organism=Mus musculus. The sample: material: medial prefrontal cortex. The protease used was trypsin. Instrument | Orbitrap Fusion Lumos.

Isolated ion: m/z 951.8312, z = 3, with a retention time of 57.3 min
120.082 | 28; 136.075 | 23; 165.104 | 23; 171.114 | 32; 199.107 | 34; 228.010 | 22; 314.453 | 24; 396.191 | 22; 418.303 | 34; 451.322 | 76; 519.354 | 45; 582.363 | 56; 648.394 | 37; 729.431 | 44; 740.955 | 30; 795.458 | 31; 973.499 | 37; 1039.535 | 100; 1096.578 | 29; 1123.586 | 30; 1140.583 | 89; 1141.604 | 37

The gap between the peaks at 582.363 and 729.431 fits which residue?
The spacing comes out at 147.068. That corresponds to phenylalanine (F), residue mass 147.068.

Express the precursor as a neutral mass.
M = (m/z − 1.00728) × 3 = 2852.472 Da.

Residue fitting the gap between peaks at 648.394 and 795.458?
They sit 147.064 apart, and that matches phenylalanine (F) (residue mass 147.068).

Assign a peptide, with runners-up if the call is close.
(+304.21)-LTEFEDTPTSQLTIDEFMK(+304.21)
P(correct): 0.99

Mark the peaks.
ion	m/z
imm. F	120.08
int. TP-CO	171.11
int. TP	199.11
b1	418.30
y1	451.32
b2	519.35
y2	582.36
b3	648.39
y3	729.43
b4	795.46
y5	973.50
b6	1039.54
b7	1140.58